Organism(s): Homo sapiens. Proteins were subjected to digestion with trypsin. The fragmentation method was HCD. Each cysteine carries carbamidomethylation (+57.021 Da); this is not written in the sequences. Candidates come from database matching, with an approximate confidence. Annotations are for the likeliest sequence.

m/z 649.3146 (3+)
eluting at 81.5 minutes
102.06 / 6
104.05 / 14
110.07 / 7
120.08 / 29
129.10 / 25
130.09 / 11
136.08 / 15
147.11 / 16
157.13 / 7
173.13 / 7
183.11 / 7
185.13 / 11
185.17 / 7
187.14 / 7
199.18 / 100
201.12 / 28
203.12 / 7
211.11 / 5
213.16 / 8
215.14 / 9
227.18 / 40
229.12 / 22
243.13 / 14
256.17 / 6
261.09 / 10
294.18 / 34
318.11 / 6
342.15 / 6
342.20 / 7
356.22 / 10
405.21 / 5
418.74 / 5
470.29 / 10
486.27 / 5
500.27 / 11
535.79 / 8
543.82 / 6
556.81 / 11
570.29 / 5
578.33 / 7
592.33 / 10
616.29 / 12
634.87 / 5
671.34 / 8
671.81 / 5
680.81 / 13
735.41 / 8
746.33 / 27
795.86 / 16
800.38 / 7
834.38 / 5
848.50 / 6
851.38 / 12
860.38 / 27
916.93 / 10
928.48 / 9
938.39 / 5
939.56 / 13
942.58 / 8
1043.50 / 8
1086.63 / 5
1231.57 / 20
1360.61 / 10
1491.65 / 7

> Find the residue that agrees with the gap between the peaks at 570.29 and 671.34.
Gap: 101.05 | Match: threonine (T) | Residue mass: 101.05

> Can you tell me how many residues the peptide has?
Residues: 16.

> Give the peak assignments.
y1 = 147.11 | y2 = 294.18 | y4 = 570.29 | y5 = 671.34 | y6 = 800.38 | y7 = 928.48 | y8 = 1043.50 | y10 = 1231.57 | y10(2+) = 616.29 | y11 = 1360.61 | y11(2+) = 680.81 | y12 = 1491.65 | y12(2+) = 746.33 | y13(2+) = 795.86 | y14(2+) = 860.38 | y15(2+) = 916.93 | b2 = 227.18 | b3 = 356.22 | y1-H2O = 129.10 | y1-NH3 = 130.09 | y3-H2O = 405.21 | y11-H2O(2+) = 671.81 | y14-H2O(2+) = 851.38 | a2 = 199.18 | int EV-CO = 201.12 | int EV-H2O = 211.11 | int LE-CO = 215.14 | int EV = 229.12 | int LE = 243.13 | int ME = 261.09 | int MEG = 318.11 | int LEV = 342.20 | Imm-E = 102.06 | Imm-M = 104.05 | Imm-F = 120.08

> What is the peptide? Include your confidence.
#1 LLEVMEGMDKETFEFK | very strong, 99%

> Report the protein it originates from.
E3 ubiquitin-protein ligase HECTD3 (HECTD3, Q5T447), residues 648 to 663.

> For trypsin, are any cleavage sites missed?
Yes, 1; the enzyme did not cut after K10.